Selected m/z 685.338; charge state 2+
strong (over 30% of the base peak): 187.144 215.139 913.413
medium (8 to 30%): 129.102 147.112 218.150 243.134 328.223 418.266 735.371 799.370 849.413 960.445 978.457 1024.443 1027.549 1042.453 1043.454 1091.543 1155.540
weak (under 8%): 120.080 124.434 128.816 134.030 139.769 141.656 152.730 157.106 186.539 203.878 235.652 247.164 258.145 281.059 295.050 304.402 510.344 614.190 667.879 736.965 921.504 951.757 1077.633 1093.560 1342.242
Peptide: TLLENSM(ox)M(ox)SLAK
Reliability: 99%
PTMs: oxidation on M7 and oxidation on M8 | Calculated mass: 1368.6629 Da | Share of listed intensity explained: 72% | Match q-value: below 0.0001 | Species: Flavobacterium johnsoniae | Order not fixed by the main ion series: T1-L2, S6-M8, S9-L10
Annotation: 129.102 y1-H2O; 147.112 y1; 187.144 a2; 215.139 b2; 218.150 y2; 243.134 int LE; 328.223 b3; 418.266 y4; 735.371 y7-CH4SO; 799.370 y7; 849.413 y8-CH4SO; 913.413 y8; 978.457 y9-CH4SO; 1024.443 y9-H2O; 1042.453 y9; 1043.454 y9 isotope; 1091.543 y10-CH4SO; 1155.540 y10

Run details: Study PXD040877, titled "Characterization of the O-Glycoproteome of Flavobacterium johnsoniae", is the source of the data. The origin of the sample is Flavobacterium johnsoniae UW101. Recorded for this sample: strain: UW101; extract: SDS-PAGE gel bands, trypsin digest. Cleavage enzyme: trypsin. MS/MS acquired on Orbitrap Fusion Lumos.